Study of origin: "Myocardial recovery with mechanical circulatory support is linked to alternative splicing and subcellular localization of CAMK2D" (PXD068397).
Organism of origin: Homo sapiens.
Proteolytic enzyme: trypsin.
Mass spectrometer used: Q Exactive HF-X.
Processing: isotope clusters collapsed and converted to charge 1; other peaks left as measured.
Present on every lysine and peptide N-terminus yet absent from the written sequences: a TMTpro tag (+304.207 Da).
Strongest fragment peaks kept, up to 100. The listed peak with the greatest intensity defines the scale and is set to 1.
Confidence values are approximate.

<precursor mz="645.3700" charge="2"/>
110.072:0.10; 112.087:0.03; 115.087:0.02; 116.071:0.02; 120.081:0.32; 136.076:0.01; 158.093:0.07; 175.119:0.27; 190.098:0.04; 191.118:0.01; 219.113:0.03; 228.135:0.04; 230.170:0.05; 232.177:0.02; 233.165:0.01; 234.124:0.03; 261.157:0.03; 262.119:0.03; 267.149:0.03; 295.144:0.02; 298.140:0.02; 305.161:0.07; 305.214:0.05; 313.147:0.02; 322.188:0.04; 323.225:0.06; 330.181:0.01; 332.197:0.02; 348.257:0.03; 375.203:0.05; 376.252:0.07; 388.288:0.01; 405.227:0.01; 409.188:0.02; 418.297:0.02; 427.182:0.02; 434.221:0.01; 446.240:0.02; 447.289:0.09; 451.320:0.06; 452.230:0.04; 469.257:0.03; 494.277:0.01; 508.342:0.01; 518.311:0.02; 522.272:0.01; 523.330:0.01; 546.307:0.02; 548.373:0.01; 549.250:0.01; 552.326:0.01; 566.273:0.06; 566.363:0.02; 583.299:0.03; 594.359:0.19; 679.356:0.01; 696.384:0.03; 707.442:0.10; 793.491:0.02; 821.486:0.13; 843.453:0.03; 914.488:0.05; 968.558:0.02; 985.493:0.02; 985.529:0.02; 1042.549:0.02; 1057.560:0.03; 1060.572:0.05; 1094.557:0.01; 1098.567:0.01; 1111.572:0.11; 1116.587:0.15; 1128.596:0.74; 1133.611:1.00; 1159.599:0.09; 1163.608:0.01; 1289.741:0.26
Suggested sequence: AAFLNFFR (99%)
Modified residues: only the fixed ones
Molecular formula: C57[13C]7H93N13[15N]2O13
Monoisotopic mass: 1288.7253 Da
Source protein: Alanine--tRNA ligase, mitochondrial (AARS2, Q5JTZ9)
Position in protein: 44-51
Observed mass: 1288.725 Da
Order not fixed by the main ion series: none
Peak annotations: immonium F = 120.081, y1 = 175.119, p = 1289.741, b3 = 594.359, b5 = 821.486, b4 = 707.442, b2 = 447.289, y2-NH3 = 305.161, b1 = 376.252, y1-NH3 = 158.093, y4-NH3 = 566.273, y7 = 914.488, whole tag = 305.214, int. FLN = 375.203, y2 = 322.188, y3-NH3 = 452.230, y5 = 696.384, y3 = 469.257, y4 = 583.299, y6 = 843.453, a1 = 348.257, immonium R-NH3 = 112.087, a3 = 566.363, b6 = 968.558, int. AFLN = 446.240, int. NFF = 409.188, int. AFL = 332.197, a5 = 793.491, int. FLNF = 522.272, y5-NH3 = 679.356